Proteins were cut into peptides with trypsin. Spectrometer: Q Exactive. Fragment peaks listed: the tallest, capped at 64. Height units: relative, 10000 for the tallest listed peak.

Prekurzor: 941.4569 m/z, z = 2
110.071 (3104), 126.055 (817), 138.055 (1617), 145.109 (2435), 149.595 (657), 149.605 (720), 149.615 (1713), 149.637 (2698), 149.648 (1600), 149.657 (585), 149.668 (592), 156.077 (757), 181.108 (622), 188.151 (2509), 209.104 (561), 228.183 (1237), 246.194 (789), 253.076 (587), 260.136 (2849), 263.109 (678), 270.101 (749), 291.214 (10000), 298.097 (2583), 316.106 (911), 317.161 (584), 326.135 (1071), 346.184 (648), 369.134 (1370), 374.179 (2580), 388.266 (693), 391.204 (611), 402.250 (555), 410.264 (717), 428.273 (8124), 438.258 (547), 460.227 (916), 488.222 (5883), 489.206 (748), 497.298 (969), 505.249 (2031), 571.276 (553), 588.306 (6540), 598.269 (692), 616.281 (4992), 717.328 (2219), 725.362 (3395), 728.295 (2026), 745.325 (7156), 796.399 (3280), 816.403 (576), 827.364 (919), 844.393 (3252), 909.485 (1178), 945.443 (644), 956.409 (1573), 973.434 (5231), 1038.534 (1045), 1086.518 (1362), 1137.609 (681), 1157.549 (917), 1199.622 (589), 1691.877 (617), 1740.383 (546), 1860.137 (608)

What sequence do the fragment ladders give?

Precursor (2+) at m/z 941.4569: neutral mass 1880.899 Da.

y ions, from the C-terminus, starting at water plus a proton (19.018):
y1 291.214: +272.196 = K(+144.10)
y2 428.273: +137.059 = H
y3 588.306: +160.033 = C(+57.02)
y4 725.362: +137.056 = H
y5 796.399: +71.037 = A
y6 909.485: +113.086 = L/I
y7 1038.534: +129.049 = E
Remaining mass between the last y ion and MH+: 843.37 = an unresolved gap

b series (read from the N-terminus; start 1.007, a proton):
b1 260.136: +259.129 = tentatively D, after taking off the terminal +144.10
b2 317.161: +57.025 = G
b3 374.179: +57.018 = G
b4 488.222: +114.043 = N
b5 616.281: +128.059 = Q
b6 745.325: +129.044 = E
b7 844.393: +99.068 = V
b8 973.434: +129.041 = E
b9 1086.518: +113.084 = L/I
b10 1157.549: +71.031 = A

Reading, N- to C-terminus: [259.129]GGNQEVELAHC[+57.0215]HK[+144.1021] (unresolved stretches are given as masses). Each L may be isoleucine.

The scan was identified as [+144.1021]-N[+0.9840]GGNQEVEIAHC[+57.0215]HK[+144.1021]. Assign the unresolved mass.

[+144.1021]-N[+0.9840] accounts for the 259.129 gap (calc. 259.129).
Total: 1880.904 Da calculated, 1880.899 Da from the precursor.

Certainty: 99%
What each peak is: 110.071 [imm H], 145.109 [intact tag], 181.108 [AH-CO internal], 209.104 [AH internal], 260.136 [b1], 270.101 [HC[+57.0215]-CO internal], 291.214 [y1], 298.097 [HC[+57.0215] internal], 317.161 [b2], 346.184 [a3], 369.134 [AHC[+57.0215] internal], 374.179 [b3], 410.264 [y2-H2O], 428.273 [y2], 460.227 [a4], 488.222 [b4], 571.276 [y3-NH3], 588.306 [y3], 598.269 [b5-H2O], 616.281 [b5], 717.328 [a6], 725.362 [y4], 728.295 [b6-NH3], 745.325 [b6], 796.399 [y5], 827.364 [b7-NH3], 844.393 [b7], 909.485 [y6], 945.443 [a8], 956.409 [b8-NH3], 973.434 [b8], 1038.534 [y7], 1086.518 [b9], 1157.549 [b10]